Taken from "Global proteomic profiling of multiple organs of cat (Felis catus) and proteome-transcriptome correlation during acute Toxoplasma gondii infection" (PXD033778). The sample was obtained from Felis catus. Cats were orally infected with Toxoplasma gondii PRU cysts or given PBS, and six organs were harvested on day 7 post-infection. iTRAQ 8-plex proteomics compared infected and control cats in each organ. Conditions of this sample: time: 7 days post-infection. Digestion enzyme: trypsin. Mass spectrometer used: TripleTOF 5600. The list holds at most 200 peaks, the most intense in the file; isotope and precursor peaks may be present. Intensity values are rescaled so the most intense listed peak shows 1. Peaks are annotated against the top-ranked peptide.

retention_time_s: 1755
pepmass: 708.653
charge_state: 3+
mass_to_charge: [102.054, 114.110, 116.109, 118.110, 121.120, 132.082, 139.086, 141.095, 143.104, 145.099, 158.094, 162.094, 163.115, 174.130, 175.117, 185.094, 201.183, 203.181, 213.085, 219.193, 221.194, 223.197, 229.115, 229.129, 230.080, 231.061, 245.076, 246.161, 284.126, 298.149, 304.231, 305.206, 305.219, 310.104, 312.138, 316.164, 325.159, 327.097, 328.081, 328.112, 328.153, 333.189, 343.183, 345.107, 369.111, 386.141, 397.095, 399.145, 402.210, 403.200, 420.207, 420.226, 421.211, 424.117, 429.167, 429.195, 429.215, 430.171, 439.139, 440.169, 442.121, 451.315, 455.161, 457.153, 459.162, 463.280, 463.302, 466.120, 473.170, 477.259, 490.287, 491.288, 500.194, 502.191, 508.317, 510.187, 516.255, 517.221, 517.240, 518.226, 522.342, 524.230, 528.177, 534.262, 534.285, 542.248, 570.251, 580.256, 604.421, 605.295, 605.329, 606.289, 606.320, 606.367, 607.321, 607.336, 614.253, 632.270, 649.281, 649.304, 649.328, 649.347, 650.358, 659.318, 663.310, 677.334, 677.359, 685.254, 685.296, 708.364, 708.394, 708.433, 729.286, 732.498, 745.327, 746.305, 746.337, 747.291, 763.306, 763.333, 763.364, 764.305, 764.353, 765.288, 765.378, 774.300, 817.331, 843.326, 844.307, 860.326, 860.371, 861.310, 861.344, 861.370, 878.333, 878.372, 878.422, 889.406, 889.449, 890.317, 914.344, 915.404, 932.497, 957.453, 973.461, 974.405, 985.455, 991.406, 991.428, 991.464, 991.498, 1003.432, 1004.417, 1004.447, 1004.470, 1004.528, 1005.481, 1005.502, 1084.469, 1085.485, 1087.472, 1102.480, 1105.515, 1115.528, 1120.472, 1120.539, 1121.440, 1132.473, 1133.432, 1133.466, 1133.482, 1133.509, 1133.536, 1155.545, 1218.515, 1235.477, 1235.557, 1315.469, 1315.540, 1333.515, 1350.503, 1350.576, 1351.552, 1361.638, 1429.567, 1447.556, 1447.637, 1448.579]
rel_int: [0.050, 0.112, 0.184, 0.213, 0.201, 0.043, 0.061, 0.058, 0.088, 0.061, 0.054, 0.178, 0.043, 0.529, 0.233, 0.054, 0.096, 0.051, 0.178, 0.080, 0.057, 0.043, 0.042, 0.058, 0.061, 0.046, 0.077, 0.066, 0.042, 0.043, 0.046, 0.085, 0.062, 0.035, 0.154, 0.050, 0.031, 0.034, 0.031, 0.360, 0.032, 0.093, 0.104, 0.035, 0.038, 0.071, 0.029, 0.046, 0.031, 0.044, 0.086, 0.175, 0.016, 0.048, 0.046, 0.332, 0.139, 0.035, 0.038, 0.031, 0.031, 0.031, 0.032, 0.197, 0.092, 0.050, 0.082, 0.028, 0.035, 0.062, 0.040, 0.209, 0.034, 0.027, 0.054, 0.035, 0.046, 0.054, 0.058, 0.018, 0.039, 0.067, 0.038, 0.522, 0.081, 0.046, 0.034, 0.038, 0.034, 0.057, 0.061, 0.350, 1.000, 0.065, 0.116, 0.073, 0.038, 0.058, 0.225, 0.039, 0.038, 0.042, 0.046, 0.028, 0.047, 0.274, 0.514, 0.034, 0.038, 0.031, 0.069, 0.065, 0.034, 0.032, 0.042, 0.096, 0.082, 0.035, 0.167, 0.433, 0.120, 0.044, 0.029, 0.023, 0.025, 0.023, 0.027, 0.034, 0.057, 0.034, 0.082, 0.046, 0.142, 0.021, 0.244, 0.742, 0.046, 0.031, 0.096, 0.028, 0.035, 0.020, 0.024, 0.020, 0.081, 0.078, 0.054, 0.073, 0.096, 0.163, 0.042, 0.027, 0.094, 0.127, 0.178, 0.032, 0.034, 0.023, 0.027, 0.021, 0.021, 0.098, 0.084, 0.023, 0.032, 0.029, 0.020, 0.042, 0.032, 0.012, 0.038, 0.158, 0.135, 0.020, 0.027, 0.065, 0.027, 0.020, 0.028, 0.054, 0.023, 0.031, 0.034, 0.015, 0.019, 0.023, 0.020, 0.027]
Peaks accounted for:
| m/z | ion |
|---|---|
| 175.117 | y1 |
| 246.161 | y2 |
| 333.189 | y3 |
| 420.226 | y4 |
| 534.262 | y5 |
| 649.281 | y6 |
| 763.333 | y7 |
| 878.372 | y8 |
| 991.428 | y9 |
| 1120.472 | y10 |
| 817.331 | y15++ |
| 491.288 | b1 |
| 606.320 | b2 |
| 677.359 | b3 |
| 889.449 | b5 |
| 1004.470 | b6 |
| 1133.509 | b7 |
| 1361.638 | b9 |
| 158.094 | y1-NH3 |
| 229.129 | y2-NH3 |
| 316.164 | y3-NH3 |
| 402.210 | y4-H2O |
| 403.200 | y4-NH3 |
| 516.255 | y5-H2O |
| 517.240 | y5-NH3 |
| 632.270 | y6-NH3 |
| 745.327 | y7-H2O |
| 746.305 | y7-NH3 |
| 861.344 | y8-NH3 |
| 974.405 | y9-NH3 |
| 1102.480 | y10-H2O |
| 1333.515 | y12-NH3 |
| 1429.567 | y13-H2O |
| 463.302 | a1 |
| 1105.515 | a7 |
| 185.094 | internal PD-CO |
| 213.085 | internal PD |
| 230.080 | internal DN |
| 231.061 | internal DD |
| 245.076 | internal DE |
| 284.126 | internal DAP |
| 328.112 | internal PDD |
| 345.107 | internal DND |
| 102.054 | immonium E |
| 114.110 | tag reporter |
| 116.109 | tag reporter |
| 118.110 | tag reporter |
| 121.120 | tag reporter |
| 607.321 | b2 iso1 |
| 1005.481 | b6 iso1 |
Leading candidate: (itraq8)-WDAPDDELDNDNSSAR
Match confidence: firm, 99%
PTMs: an iTRAQ 8-plex tag on the N-terminus
Formula: C80[13C]7H130N25[15N]O36
Monoisotopic mass: 2122.9346 Da
Bond coverage: 14 of 15
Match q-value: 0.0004
From protein: Spectrin beta chain (SPTB, A0ABI8ABE0)
Residues: 23-38
Species: Felis catus
Measured neutral mass: 2122.937 Da
Stretches of unproven order: P4-D5